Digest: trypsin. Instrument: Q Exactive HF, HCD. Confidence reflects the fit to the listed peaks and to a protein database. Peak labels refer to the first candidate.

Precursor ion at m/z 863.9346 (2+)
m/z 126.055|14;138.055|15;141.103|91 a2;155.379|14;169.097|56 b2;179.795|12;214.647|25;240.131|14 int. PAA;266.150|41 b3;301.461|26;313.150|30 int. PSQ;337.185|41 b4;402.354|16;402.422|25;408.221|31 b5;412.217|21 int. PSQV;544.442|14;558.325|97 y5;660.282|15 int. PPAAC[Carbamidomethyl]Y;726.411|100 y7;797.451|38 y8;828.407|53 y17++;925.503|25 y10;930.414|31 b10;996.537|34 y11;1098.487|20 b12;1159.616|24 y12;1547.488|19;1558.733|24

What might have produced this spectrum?
APPAAC[Carbamidomethyl]YAGAAPAPSQVK - 99%

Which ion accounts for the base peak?
m/z 726.411, ion y7, the last 7 residues (PAPSQVK), charge 1+.

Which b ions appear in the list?
b2, b3, b4, b5, b10 and b12.